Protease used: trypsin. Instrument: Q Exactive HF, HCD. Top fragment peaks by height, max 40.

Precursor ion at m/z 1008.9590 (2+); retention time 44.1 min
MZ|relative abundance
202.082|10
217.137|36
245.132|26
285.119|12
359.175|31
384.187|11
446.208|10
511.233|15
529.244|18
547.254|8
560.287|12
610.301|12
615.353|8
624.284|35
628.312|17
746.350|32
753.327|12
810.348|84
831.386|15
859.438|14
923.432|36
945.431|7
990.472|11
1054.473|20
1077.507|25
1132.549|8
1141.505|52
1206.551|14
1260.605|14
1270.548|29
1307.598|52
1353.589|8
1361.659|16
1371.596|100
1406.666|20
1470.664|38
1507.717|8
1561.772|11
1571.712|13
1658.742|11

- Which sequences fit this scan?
  MLNSTVTESMIGEGC(+57.02)M(+15.99)IK 99%

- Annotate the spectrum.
  1371.596 y12+, 810.348 y7+, 1307.598 y12-CH4SO+, 1141.505 y10+, 1470.664 y13+, 923.432 y8+, 217.137 a2+, 624.284 y5+, 746.350 y7-CH4SO+, 359.175 b3+, 1270.548 y11+, 245.132 b2+, 1077.507 y10-CH4SO+, 1054.473 y9+, 1406.666 y13-CH4SO+, 529.244 b5-H2O+, 628.312 b6-H2O+, 1206.551 y11-CH4SO+, 859.438 y8-CH4SO+, 1571.712 y14+, 753.327 y6+, 560.287 y5-CH4SO+, 1658.742 y15+, 990.472 y9-CH4SO+, 202.082 NS internal, 446.208 b4+, 1507.717 y14-CH4SO+, 547.254 b5+, 1353.589 y12-H2O+, 945.431 b9-H2O+

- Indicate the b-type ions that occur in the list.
  b2, b3, b4 and b5.

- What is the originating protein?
  Glucose-1-phosphate adenylyltransferase (glgC, P52415), residues 311 to 328.

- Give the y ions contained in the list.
  y5, y6, y7, y8, y9, y10, y11, y12, y13, y14 and y15.

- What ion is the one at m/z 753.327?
  The ion at m/z 753.327 is y6+, corresponding to the last 6 residues (EGCMIK), charge 1+.